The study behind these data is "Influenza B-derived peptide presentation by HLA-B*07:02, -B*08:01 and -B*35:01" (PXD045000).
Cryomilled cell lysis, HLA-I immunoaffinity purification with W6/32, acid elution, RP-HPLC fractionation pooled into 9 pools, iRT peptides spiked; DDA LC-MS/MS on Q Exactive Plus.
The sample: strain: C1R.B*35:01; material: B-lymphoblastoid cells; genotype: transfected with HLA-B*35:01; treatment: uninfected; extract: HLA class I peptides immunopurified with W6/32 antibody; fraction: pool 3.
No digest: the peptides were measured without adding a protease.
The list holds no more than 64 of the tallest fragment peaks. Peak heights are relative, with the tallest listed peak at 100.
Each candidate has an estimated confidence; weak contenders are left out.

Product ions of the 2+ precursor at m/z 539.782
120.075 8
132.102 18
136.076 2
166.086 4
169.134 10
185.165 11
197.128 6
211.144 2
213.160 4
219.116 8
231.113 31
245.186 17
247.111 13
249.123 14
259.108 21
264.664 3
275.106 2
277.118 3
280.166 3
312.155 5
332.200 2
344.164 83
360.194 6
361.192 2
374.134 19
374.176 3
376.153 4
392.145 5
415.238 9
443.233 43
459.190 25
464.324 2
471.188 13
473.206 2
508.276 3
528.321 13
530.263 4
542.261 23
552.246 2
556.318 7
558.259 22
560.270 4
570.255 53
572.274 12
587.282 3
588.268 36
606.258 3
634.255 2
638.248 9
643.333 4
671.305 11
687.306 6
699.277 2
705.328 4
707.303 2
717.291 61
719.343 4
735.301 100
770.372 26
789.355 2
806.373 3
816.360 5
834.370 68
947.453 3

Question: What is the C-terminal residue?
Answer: Leucine or isoleucine, i.e. L/I.

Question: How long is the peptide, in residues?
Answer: Residue count: 9.

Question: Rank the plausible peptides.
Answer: EFDPVM(+15.99)VIL - almost certain

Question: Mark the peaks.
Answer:
b6	735.301
int. PVM(+15.99)	344.164
b7	834.370
b6-H2O	717.291
b5-H2O	570.255
int. PVM(+15.99)V	443.233
b5	588.268
b7-CH4SO	770.372
int. DPVM(+15.99)	459.190
b2-H2O	259.108
b3-H2O	374.134
y1	132.102
y2	245.186
a2	249.123
int. VM(+15.99)	247.111
b4-H2O	471.188
b6-CH4SO	671.305
int. VI-CO	185.165
int. PV-CO	169.134
int. VM(+15.99)-CO	219.116
int. PVM(+15.99)VI	556.318
int. M(+15.99)VI	360.194
int. PV	197.128
b7-H2O	816.360
int. DPV	312.155
b3	392.145
a5	560.270
int. VI	213.160
a7	806.373
b2	277.118
b8	947.453
a6	707.303